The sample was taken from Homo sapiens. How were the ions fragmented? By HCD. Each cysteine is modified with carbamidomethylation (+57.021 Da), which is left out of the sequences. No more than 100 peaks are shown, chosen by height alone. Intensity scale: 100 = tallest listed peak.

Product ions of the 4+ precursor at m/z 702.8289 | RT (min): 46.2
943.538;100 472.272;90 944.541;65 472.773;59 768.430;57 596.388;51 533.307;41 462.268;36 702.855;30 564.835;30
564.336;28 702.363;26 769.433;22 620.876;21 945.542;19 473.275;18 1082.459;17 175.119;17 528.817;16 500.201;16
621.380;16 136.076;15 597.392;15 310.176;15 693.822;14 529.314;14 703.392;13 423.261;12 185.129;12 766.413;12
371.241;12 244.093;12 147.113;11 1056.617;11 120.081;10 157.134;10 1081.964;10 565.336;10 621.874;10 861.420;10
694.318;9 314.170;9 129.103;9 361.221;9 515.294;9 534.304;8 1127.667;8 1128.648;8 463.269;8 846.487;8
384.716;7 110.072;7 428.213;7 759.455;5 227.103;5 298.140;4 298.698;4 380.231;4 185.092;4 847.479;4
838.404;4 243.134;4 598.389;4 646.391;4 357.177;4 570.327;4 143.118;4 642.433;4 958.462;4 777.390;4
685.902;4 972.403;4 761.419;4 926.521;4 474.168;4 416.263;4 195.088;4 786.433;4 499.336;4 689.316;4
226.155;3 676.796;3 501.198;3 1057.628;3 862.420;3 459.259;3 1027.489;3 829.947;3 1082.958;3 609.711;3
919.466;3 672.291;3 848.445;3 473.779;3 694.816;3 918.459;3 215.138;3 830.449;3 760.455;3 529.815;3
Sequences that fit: {"CGHIFCNTCSSN[+0.9840]ELALPSYPKPVR": 0.95}
Elemental formula: C120H186N34O38S3; Error: +1.3 ppm; Cleavages seen: 12 of 23; From protein: RUN and FYVE domain-containing protein 1 (RUFY1, Q96T51); Location: 667-690; Organism: Homo sapiens
Peak annotations: 175.119 (y1), 371.241 (y3), 499.336 (y4), 596.388 (y5), 298.698 (y5²⁺), 759.455 (y6), 380.231 (y6²⁺), 846.487 (y7), 943.538 (y8), 472.272 (y8²⁺), 1056.617 (y9), 528.817 (y9²⁺), 1127.667 (y10), 564.336 (y10²⁺), 620.876 (y11²⁺), 786.433 (y14²⁺), 829.947 (y15²⁺), 926.521 (y8-NH3), 157.134 (internal LA-CO), 185.092 (internal PS), 185.129 (internal LA), 195.088 (internal GH), 215.138 (internal EL-CO), 226.155 (internal PK), 243.134 (internal EL), 314.170 (internal ELA), 110.072 (H immonium), 120.081 (F immonium), 136.076 (Y immonium), 472.773 (y8²⁺+i), 473.275 (y8²⁺+2i), 473.779 (y8²⁺+3i), 529.314 (y9²⁺+i), 529.815 (y9²⁺+2i), 564.835 (y10²⁺+i), 565.336 (y10²⁺+2i), 597.392 (y5+i), 621.380 (y11²⁺+i), 760.455 (y6+i), 830.449 (y15²⁺+i), 944.541 (y8+i), 945.542 (y8+2i), 1057.628 (y9+i)